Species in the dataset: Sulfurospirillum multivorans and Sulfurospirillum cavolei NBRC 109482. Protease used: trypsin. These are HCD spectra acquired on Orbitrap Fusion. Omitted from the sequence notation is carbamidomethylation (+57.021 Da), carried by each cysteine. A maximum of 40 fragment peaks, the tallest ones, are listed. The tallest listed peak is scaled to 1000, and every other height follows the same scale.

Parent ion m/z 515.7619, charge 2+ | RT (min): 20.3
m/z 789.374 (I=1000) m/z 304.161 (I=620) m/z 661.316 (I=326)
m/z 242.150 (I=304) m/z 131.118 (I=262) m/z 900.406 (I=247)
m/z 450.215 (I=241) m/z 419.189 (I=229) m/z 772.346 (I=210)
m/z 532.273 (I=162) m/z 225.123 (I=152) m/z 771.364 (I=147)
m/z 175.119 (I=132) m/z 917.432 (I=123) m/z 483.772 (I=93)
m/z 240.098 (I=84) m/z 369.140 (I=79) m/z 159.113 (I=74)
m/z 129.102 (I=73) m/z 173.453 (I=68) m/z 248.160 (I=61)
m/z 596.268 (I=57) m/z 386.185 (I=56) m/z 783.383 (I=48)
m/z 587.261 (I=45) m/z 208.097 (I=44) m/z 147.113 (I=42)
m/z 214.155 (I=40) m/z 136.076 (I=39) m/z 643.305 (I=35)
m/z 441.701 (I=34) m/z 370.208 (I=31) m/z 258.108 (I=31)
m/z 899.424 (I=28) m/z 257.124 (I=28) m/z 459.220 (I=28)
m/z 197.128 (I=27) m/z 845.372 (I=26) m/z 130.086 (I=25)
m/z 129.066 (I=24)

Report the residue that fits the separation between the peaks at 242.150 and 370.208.
Gap: 128.058 | Match: glutamine (Q) | Residue mass: 128.059

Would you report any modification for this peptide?
None.

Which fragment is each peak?
175.119 (y1 +R); 304.161 (y2 +E); 419.189 (y3 +D); 532.273 (y4 +I); 661.316 (y5 +E); 789.374 (y6 +Q); 917.432 (y7 +Q); 459.220 (y7++); 242.150 (b2 +IQ); 370.208 (b3 +Q); 643.305 (y5-H2O); 771.364 (y6-H2O); 772.346 (y6-NH3); 386.185 (y6-H2O++); 899.424 (y7-H2O); 900.406 (y7-NH3); 450.215 (y7-H2O++); 225.123 (b2-NH3); 214.155 (a2); 240.098 (int. QE-H2O); 257.124 (int. QQ); 258.108 (int. QE)

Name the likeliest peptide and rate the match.
IQQEIDER
Probability correct: 0.99

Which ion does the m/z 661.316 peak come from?
The peak at m/z 661.316 comes from y5, that is, the last 5 residues (EIDER), charge 1+.

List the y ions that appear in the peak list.
y1, y2, y3, y4, y5, y6 and y7.

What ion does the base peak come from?
m/z 789.374 represents y6, namely the last 6 residues (QEIDER), charge 1+.

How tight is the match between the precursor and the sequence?
From the calculated m/z, 515.7618, an error of +0.2 ppm follows.